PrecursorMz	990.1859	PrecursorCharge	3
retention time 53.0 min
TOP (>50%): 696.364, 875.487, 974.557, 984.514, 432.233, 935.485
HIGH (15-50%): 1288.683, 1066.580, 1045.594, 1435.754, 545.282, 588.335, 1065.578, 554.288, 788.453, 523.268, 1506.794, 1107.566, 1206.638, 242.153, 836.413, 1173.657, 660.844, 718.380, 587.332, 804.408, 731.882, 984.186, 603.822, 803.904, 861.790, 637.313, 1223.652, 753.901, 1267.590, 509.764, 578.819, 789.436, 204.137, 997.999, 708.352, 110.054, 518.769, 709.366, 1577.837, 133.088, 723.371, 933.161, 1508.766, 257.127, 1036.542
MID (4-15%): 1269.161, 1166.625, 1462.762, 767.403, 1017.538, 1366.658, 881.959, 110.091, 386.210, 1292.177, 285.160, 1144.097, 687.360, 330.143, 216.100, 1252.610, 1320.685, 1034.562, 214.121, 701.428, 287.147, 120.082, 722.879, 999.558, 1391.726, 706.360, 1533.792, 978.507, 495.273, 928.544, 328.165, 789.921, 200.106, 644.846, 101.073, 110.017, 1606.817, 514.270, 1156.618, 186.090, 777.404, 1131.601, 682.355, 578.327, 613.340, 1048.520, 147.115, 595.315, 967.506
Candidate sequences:
1. ATGGVHNAQVTAVNAAAFDQAVSSLRPMGK - 99%
Modified residues: none; Elemental formula: C126H206N40O41S; Calculated mass: 2967.4985 Da; Cleavages seen: 24 of 29; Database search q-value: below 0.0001; Residues the ladder does not order: A1-V5, P27-M28
Fragment assignments: Imm-Q = 101.07; Imm-F = 120.08; y1 = 147.12; int NA = 186.09; int AQ = 200.11; y2 = 204.14; int VN = 214.12; int TGG = 216.10; int NAA = 257.13; int AVN = 285.16; int NAAA = 328.17; b5 = 386.21; y4 = 432.23; a6 = 495.27; b11-H2O++ = 509.76; b11++ = 518.77; b6 = 523.27; b12-H2O++ = 545.28; b12++ = 554.29; y11-H2O++ = 578.33; y11-NH3++ = 578.82; y11++ = 587.33; y5 = 588.34; b13++ = 603.82; b7 = 637.31; y12++ = 644.85; b14++ = 660.84; b15-H2O++ = 687.36; b15++ = 696.36; y6 = 701.43; b8 = 708.35; y13++ = 718.38; b16-H2O++ = 722.88; b16-NH3++ = 723.37; b16++ = 731.88; y14++ = 753.90; b17++ = 767.40; y7 = 788.45; b9 = 836.41; y8 = 875.49; y17++ = 881.96; b10 = 935.49; y9 = 974.56; precursor-H2O+++ = 984.19; precursor-NH3+++ = 984.51; b21++ = 998.00; y20++ = 1017.54; y10 = 1045.59; b12 = 1107.57; y11-NH3 = 1156.62; y23++ = 1166.63; y11 = 1173.66; b13 = 1206.64; y24++ = 1223.65; b26++ = 1269.16; y12 = 1288.68; y25++ = 1292.18; b14 = 1320.69; b15 = 1391.73; y13 = 1435.75; b16 = 1462.76; y14 = 1506.79; b17 = 1533.79; y15 = 1577.84

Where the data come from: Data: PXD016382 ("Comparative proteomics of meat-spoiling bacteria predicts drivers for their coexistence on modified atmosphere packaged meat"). Sample conditions: material: bacterial cells; medium: meat simulation medium; time: exponential growth phase. Protease: trypsin. Instrument: Q Exactive HF-X (fragmentation by HCD).